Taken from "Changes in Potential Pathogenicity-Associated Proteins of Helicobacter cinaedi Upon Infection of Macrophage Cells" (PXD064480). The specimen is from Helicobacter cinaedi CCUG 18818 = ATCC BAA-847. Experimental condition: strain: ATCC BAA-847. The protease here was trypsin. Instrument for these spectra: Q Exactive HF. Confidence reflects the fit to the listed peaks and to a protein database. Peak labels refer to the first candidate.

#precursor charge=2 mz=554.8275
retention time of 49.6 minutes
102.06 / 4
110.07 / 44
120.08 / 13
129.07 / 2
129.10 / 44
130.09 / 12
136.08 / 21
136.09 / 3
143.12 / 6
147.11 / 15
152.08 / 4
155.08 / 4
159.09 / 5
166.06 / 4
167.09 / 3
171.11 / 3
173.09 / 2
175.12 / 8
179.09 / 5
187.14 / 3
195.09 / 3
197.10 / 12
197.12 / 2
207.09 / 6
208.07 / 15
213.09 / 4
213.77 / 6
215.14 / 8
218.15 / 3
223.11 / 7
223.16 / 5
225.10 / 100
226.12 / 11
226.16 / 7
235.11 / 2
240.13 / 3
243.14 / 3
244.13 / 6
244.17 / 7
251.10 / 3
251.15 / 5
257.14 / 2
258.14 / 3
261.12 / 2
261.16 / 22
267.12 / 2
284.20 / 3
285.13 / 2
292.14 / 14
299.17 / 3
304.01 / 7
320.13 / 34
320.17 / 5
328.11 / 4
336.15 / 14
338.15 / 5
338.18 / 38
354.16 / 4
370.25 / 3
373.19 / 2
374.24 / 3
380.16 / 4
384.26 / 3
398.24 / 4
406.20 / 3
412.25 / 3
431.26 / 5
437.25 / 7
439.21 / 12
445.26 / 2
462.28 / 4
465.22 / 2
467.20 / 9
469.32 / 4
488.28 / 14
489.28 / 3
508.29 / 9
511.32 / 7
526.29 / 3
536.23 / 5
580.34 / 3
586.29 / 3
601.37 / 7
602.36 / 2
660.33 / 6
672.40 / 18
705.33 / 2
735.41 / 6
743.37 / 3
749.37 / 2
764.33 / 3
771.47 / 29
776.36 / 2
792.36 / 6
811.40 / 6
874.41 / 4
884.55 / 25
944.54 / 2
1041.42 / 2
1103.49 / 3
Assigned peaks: imm H = 110.07, y1-H2O = 129.10, y1-NH3 = 130.09, int(VA-CO) = 143.12, y1 = 147.11, int(VA) = 171.11, a2 = 197.10, b2-H2O = 207.09, int(HI-CO) = 223.16, b2 = 225.10, y2-NH3 = 244.13, int(HI) = 251.15, y2 = 261.16, int(IVA) = 284.20, int(ALGG) = 299.17, b3-H2O = 320.17, b3 = 338.18, y3 = 374.24, y4 = 431.26, b4 = 437.25, y5 = 488.28, b5 = 508.29, y10 2+ = 511.32, y6 = 601.37, y7 = 672.40, b8 = 735.41, y8 = 771.47, y9 = 884.55, b10-H2O = 944.54
Sequence: SHIVALGGINK, high, 99%
Modified residues: none
Formula: C49H85N15O14
Calculated mass: 1107.6400 Da
Cleavages seen: 10 of 10
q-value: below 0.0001
Protein: Thiamine monophosphate synthase/TENI (HCBAA847_0489, A0AAI8QFL8)
Residues: 153-163
Neutral mass: 1107.640 Da